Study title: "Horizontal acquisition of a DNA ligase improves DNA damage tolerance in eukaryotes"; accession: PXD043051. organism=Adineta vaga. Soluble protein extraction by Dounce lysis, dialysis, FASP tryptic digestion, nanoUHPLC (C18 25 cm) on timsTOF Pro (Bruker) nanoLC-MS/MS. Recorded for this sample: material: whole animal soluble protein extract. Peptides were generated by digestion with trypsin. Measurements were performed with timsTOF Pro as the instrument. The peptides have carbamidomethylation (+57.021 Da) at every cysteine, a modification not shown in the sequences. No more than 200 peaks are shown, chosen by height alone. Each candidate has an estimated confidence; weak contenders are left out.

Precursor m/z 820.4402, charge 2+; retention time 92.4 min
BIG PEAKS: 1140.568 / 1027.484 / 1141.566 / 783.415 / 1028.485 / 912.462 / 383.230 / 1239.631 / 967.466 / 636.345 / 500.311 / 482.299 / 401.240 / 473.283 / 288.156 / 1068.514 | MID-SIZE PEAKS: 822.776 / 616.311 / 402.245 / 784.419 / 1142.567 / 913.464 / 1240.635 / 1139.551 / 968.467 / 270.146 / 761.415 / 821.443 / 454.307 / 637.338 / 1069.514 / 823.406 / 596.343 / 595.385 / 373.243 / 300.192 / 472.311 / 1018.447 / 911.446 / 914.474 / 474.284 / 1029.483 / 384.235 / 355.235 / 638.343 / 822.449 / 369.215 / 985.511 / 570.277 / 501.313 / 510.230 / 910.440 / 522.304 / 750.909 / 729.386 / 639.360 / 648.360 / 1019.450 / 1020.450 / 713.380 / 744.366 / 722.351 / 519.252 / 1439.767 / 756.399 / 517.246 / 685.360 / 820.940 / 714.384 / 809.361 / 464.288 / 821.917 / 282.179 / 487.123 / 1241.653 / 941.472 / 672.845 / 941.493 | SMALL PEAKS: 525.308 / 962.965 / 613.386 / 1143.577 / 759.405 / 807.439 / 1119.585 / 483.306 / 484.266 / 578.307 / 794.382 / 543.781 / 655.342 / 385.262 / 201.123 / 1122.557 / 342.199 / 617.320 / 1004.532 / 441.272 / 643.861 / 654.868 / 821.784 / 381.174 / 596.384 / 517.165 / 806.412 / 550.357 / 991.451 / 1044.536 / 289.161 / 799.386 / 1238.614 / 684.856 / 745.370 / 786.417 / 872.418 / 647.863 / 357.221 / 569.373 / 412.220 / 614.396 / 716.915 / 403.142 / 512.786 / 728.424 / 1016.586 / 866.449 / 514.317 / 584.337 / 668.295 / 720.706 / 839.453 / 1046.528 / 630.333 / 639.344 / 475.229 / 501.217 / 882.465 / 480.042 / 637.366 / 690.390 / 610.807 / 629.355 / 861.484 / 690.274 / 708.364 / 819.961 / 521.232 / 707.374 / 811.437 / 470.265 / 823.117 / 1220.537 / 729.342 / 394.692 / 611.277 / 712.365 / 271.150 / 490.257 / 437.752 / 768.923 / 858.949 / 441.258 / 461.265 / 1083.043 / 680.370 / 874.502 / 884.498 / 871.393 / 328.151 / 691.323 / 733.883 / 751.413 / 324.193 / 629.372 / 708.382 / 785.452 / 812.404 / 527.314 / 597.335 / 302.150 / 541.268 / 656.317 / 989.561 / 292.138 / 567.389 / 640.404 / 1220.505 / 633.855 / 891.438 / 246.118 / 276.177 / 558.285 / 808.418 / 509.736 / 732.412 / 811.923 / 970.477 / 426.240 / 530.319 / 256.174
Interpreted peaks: 201.123 b2, 270.146 b3-18, 271.150 b3-18+i, 282.179 int. SLV-18, 288.156 b3, 289.161 b3+i, 300.192 int. SLV, 373.243 a4, 383.230 b4-18, 384.235 y3-18, 401.240 b4, 441.272 int. LVLD, 472.311 a5, 473.283 y4, 474.284 y4+i, 482.299 b5-18, 483.306 b5-18+i, 500.311 b5, 501.313 b5+i, 595.385 b6-18, 596.384 b6-18+i, 613.386 b6, 636.345 y5, 728.424 b7, 783.415 y6, 784.419 y6+i, 811.437 prec-18(2+), 811.923 prec-17(2+), 839.453 b8-18, 912.462 y7, 913.464 y7+i, 914.474 y7+2i, 1004.532 b9, 1027.484 y8, 1028.485 y8+i, 1029.483 y8+2i, 1122.557 y9-18, 1140.568 y9, 1141.566 y9+i, 1142.567 y9+2i, 1143.577 y9+3i, 1238.614 b11, 1239.631 y10, 1240.635 y10+i, 1439.767 y12
Proposed peptides:
  SLSLVLDEFYANLR: very strong
Elemental formula: C75H118N18O23
Mass error: +2.5 ppm
Explained intensity: 50%
Probable co-eluting peptide: VSCLGVTEDGMAVATGSWDSFLR/3 at m/z 820.05, with 517.246 b5, 522.304 y4, 616.311 b6, 823.406 y6, 910.440 y7, 967.466 y8, 1018.447 b10, 1068.514 y9, 1139.551 y10